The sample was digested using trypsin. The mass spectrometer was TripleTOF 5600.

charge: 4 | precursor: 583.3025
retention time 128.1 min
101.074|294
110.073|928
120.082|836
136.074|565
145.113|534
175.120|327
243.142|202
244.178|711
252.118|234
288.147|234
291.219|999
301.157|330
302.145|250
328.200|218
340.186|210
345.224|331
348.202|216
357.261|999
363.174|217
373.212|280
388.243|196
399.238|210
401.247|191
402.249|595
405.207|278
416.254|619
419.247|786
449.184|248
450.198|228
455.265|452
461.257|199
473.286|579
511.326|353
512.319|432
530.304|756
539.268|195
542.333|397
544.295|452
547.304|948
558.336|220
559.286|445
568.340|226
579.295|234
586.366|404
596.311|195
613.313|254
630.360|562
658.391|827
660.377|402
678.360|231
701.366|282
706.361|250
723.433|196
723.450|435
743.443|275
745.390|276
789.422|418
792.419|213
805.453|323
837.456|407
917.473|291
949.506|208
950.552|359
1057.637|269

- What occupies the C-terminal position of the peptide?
  Arginine, R.

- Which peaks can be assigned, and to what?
  547.30 y5; 110.07 Imm-H; 416.25 y4; 473.29 b3; 136.07 Imm-Y; 455.27 b3-H2O; 789.42 y7; 837.46 b6; 586.37 b4; 660.38 y6; 950.55 b7; 345.22 y3; 175.12 y1; 917.47 y8; 613.31 y10-H2O²⁺; 328.20 y3-NH3; 399.24 y4-NH3; 723.43 b5

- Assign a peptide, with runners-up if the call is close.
  #1 [+144.1021]-LNTLHNLHYYQELMAGLR, probability 99%